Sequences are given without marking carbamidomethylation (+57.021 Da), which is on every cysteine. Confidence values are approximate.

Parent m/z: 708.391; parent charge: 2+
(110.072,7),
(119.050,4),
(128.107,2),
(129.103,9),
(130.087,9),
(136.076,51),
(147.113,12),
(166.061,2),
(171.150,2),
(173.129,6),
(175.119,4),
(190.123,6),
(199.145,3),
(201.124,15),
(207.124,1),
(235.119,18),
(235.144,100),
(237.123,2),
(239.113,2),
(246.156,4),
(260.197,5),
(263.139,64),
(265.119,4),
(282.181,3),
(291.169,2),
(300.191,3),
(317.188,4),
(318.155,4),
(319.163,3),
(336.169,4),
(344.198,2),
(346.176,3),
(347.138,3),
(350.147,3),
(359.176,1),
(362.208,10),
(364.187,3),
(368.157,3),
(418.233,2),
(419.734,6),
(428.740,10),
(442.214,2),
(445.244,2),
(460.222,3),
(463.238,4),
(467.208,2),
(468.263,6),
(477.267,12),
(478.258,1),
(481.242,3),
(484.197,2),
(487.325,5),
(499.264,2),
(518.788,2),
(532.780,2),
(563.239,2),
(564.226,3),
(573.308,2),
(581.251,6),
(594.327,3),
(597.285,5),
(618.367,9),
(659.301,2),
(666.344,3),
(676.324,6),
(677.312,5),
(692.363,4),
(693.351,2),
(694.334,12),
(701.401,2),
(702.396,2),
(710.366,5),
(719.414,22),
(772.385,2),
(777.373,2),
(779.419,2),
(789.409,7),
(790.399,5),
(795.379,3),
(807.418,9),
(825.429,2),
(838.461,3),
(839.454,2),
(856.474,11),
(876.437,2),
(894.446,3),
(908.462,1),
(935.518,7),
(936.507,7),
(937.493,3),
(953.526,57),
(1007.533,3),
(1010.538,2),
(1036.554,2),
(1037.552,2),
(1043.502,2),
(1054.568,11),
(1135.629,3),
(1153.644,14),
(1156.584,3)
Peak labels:
ion	m/z
y1	147.11
y2	260.20
y4	487.33
y5	618.37
y6	719.41
y7	856.47
y7 2+	428.74
y8	953.53
y8 2+	477.27
y9	1054.57
y10	1153.64
b2	263.14
b3	362.21
b9	1043.50
b10	1156.58
y1-H2O	129.10
y1-NH3	130.09
y6-H2O	701.40
y7-H2O	838.46
y7-NH3	839.45
y7-H2O 2+	419.73
y8-H2O	935.52
y8-NH3	936.51
y8-H2O 2+	468.26
y9-H2O	1036.55
y9-NH3	1037.55
y9-H2O 2+	518.79
y10-H2O	1135.63
b3-H2O	344.20
b4-H2O	445.24
a2	235.14
internal VV-CO	171.15
internal VT-CO	173.13
internal VV	199.15
internal VT	201.12
internal PH-CO	207.12
internal PH	235.12
internal HT	239.11
internal VVT-H2O	282.18
internal VVT	300.19
internal TPH-H2O	318.16
internal TPH	336.17
internal TMN	347.14
internal MNL	359.18
internal TMNL	460.22
internal PHTM	467.21
internal HTMN	484.20
internal PHTMN	581.25
internal PHTMNL	694.33
immonium H	110.07
immonium Y	136.08
Candidate peptides:
  YVVTPHTMNLLK | 99%
PTMs: none
Calculated monoisotopic mass: 1414.7643 Da
Explained intensity: 78%
Protein's organism: Homo sapiens
Observed mass: 1414.767 Da

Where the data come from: The sample comes from Homo sapiens. Ions fragmented via HCD.